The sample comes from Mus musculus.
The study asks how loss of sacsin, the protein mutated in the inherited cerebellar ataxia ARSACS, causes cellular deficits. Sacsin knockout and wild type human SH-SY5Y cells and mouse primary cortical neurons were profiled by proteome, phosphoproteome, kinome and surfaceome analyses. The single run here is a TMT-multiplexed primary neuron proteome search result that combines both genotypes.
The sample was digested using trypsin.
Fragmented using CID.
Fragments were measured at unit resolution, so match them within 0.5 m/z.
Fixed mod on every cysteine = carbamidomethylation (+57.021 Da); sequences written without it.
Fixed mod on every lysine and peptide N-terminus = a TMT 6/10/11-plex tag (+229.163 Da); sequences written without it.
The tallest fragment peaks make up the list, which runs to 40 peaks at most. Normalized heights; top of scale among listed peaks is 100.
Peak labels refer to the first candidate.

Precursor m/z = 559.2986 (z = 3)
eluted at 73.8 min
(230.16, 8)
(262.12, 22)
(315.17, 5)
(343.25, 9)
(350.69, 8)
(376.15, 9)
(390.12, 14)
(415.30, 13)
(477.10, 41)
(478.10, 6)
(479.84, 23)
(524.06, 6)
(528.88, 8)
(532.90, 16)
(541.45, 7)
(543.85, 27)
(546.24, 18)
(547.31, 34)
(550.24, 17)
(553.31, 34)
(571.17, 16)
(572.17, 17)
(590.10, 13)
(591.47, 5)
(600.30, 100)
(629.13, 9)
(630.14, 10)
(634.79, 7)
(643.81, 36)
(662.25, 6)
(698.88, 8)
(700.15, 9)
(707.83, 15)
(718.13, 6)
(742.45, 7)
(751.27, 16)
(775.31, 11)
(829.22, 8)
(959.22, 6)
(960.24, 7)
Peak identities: 262.12 y_2 | 315.17 b_4++ | 350.69 y_6-H2O++ or b_5++ | 390.12 y_3 | 415.30 b_6++ or y_7-H2O++ | 477.10 y_4 | 478.10 y_4 isotope | 479.84 b_7++ or y_8-H2O++ | 524.06 y_9++ | 543.85 b_8++ | 553.31 p-H2O+++ | 572.17 y_5-H2O | 590.10 y_5 | 600.30 b_9++ | 629.13 b_4 | 634.79 b_10-H2O++ | 643.81 b_10++ | 698.88 b_11-H2O++ | 700.15 b_5 | 707.83 b_11++ | 718.13 y_6 | 742.45 b_12-H2O++ | 751.27 b_12++ | 829.22 b_6 | 959.22 y_8-NH3
Likeliest peptide: SLQAAEEQLSQSR (99%)
Mods: only the fixed ones
Matched intensity: 72%
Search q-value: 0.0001
Protein: Golgin subfamily A member 1 (Golga1, Q9CW79)
Location: 362-374
Species: Mus musculus
Observed mass: 1674.874 Da